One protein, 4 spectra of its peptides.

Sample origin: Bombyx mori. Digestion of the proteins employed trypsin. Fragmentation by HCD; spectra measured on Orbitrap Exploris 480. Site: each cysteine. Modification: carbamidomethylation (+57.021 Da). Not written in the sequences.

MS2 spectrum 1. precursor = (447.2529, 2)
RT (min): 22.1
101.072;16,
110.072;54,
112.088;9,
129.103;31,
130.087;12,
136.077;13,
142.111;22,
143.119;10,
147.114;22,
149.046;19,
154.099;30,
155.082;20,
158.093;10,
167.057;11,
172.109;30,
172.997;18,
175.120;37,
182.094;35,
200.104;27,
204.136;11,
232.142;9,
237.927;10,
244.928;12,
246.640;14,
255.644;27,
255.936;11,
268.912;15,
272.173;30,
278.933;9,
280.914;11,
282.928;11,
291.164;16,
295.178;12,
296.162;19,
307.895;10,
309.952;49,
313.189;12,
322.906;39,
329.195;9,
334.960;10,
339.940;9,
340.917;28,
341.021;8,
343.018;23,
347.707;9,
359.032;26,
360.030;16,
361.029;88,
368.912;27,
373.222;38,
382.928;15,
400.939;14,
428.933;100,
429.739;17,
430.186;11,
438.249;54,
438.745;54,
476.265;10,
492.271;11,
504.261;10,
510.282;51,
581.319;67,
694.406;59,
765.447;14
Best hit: QALAHTPR
Posterior probability: 99%
Fragment annotation: 581.319 -> y_5; 694.406 -> y_6; 438.249 -> prec-H2O(2+); 438.745 -> prec-NH3(2+); 110.072 -> imm H; 510.282 -> y_4; 373.222 -> y_3; 175.120 -> y_1; 182.094 -> b_2-H2O; 272.173 -> y_2; 172.109 -> a_2; 255.644 -> y_4(2+); 200.104 -> b_2; 296.162 -> b_3-NH3; 291.164 -> y_5(2+); 101.072 -> a_1; 765.447 -> y_7; 246.640 -> y_4-H2O(2+); 313.189 -> b_3; 295.178 -> b_3-H2O; 492.271 -> y_4-H2O; 158.093 -> y_1-NH3; 504.261 -> b_5-NH3; 112.088 -> imm R-NH3; 347.707 -> y_6(2+)

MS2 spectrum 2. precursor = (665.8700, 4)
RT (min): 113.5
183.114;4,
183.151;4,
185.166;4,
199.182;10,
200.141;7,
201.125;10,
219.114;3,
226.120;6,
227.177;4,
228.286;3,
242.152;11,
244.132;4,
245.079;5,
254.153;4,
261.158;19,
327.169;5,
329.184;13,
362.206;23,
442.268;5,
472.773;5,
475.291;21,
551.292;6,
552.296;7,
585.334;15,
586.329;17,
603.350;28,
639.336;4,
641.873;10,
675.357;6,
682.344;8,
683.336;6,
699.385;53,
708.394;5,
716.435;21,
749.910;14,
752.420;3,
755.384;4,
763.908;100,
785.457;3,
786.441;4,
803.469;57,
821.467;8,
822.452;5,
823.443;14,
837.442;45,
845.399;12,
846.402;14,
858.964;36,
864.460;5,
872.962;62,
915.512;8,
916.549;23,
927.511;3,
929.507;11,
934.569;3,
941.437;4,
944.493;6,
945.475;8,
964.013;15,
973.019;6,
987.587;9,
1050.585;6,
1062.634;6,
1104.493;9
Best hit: RLEFELRPGALDEFALSIQLTNK
Posterior probability: 99%
Fragment annotation: 763.908 -> b_13(2+); 872.962 -> b_15(2+); 803.469 -> y_7; 699.385 -> b_12(2+); 837.442 -> b_14(2+); 858.964 -> y_16(2+); 603.350 -> y_5; 362.206 -> y_3; 916.549 -> y_8; 716.435 -> y_6; 475.291 -> y_4; 261.158 -> y_2; 586.329 -> y_5-NH3; 585.334 -> b_10(2+); 964.013 -> b_17-H2O(2+); 329.184 -> internal SIQ; 929.507 -> b_16(2+); 242.152 -> internal IQ; 201.125 -> internal LS; 641.873 -> b_11(2+); 987.587 -> y_9; 675.357 -> b_5; 973.019 -> b_17(2+); 226.120 -> internal PGA; 472.773 -> b_7(2+); 245.079 -> internal DE; 442.268 -> internal LSIQ; 244.132 -> y_2-NH3; 786.441 -> y_7-NH3; 183.114 -> internal LS-H2O; 927.511 -> b_7-NH3; 785.457 -> y_7-H2O; 219.114 -> internal FA

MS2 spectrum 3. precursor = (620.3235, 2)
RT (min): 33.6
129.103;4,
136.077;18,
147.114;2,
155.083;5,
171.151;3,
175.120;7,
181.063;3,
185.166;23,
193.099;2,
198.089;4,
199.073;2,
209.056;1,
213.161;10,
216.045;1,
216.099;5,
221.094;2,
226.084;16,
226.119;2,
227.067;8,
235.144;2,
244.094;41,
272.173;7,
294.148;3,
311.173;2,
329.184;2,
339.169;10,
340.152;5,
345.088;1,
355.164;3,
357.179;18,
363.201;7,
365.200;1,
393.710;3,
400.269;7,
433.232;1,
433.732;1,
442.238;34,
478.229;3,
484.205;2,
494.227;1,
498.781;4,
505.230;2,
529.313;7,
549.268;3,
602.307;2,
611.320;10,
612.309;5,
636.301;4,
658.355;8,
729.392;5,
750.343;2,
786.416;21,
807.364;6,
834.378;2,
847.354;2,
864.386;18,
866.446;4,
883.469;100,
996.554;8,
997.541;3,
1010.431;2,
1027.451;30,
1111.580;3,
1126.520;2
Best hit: QDLPGAEEKPR
Posterior probability: 99%
Fragment annotation: 883.469 -> y_8; 244.094 -> b_2; 442.238 -> y_8(2+); 786.416 -> y_7; 357.179 -> b_3; 226.084 -> b_2-H2O; 611.320 -> prec-H2O(2+); 339.169 -> b_3-H2O; 996.554 -> y_9; 227.067 -> b_2-NH3; 658.355 -> y_5; 272.173 -> y_2; 529.313 -> y_4; 175.120 -> y_1; 400.269 -> y_3; 729.392 -> y_6; 216.099 -> a_2; 155.083 -> internal PG; 340.152 -> b_3-NH3; 498.781 -> y_9(2+); 866.446 -> y_8-NH3; 1111.580 -> y_10; 355.164 -> internal PGAE; 393.710 -> y_7(2+); 484.205 -> internal PGAEE; 226.119 -> internal PGA; 329.184 -> a_3; 433.732 -> y_8-H2O(2+)+i; 365.200 -> y_6(2+); 433.232 -> y_8-H2O(2+); 494.227 -> b_5-NH3

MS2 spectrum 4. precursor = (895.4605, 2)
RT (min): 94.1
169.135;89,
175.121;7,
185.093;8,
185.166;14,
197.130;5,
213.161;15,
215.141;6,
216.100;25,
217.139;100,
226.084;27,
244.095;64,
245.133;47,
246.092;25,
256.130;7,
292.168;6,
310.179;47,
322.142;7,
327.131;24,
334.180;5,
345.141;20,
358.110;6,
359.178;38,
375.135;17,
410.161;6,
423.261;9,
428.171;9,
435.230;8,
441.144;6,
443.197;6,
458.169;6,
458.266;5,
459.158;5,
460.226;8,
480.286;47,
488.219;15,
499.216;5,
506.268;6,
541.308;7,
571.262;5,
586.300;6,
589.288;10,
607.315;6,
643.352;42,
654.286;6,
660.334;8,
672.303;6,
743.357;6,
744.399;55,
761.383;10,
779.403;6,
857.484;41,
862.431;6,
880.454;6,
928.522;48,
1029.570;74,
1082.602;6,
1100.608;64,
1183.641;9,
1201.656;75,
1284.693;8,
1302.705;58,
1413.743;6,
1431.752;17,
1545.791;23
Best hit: LMNETTATALTYGIYK
Posterior probability: 99%
Fragment annotation: 217.139 -> a_2; 1201.656 -> y_11; 1029.570 -> y_9; 244.095 -> internal NE; 1100.608 -> y_10; 1302.705 -> y_12; 744.399 -> y_6; 928.522 -> y_8; 310.179 -> y_2; 245.133 -> b_2; 480.286 -> y_4; 643.352 -> y_5; 857.484 -> y_7; 359.178 -> b_3; 226.084 -> internal NE-H2O; 216.100 -> internal NE-CO; 246.092 -> internal MN; 327.131 -> internal NET-H2O; 1545.791 -> y_14; 345.141 -> internal NET; 1431.752 -> y_13; 375.135 -> internal MNE; 488.219 -> b_4; 423.261 -> y_3; 1183.641 -> y_11-H2O; 460.226 -> a_4; 435.230 -> internal LTYG; 1284.693 -> y_12-H2O; 322.142 -> internal TYG; 292.168 -> y_2-H2O; 1082.602 -> y_10-H2O; 1413.743 -> y_13-H2O; 672.303 -> b_6-H2O; 215.141 -> internal LT; 334.180 -> internal YGI; 571.262 -> b_5-H2O; 197.130 -> internal LT-H2O

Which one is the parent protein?
97 kDa heat shock protein (101745384, A0A8R2C6R9).

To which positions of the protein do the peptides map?
LMNETTATALTYGIYK (173-188), QDLPGAEEKPR (189-199), RLEFELRPGALDEFALSIQLTNK (706-728), QALAHTPR (767-774).

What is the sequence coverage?
They cover 58 of 840 residues (7%).